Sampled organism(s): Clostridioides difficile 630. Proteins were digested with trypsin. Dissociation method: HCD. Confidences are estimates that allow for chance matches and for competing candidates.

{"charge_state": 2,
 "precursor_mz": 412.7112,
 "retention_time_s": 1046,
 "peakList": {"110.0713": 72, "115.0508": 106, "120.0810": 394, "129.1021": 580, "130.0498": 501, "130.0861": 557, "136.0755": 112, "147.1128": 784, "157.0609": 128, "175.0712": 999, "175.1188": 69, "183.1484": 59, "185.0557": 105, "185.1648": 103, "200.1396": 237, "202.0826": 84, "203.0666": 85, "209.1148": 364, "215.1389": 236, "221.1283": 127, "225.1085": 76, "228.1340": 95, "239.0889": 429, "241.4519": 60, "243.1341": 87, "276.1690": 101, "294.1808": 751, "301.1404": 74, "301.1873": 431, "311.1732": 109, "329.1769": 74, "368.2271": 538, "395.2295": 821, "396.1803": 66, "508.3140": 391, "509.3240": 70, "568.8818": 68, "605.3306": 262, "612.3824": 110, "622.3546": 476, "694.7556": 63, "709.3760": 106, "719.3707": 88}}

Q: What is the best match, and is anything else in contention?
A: DSNLTFK (almost certain, 99%)

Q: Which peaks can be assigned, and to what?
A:
120.0810	F immonium
129.1021	y1-H2O
130.0861	y1-NH3
147.1128	y1
175.0712	a2
185.0557	b2-H2O
200.1396	int. NL-CO
202.0826	int. SN
203.0666	b2
215.1389	int. LT
228.1340	int. NL
276.1690	y2-H2O
294.1808	y2
395.2295	y3
508.3140	y4
605.3306	y5-NH3
622.3546	y5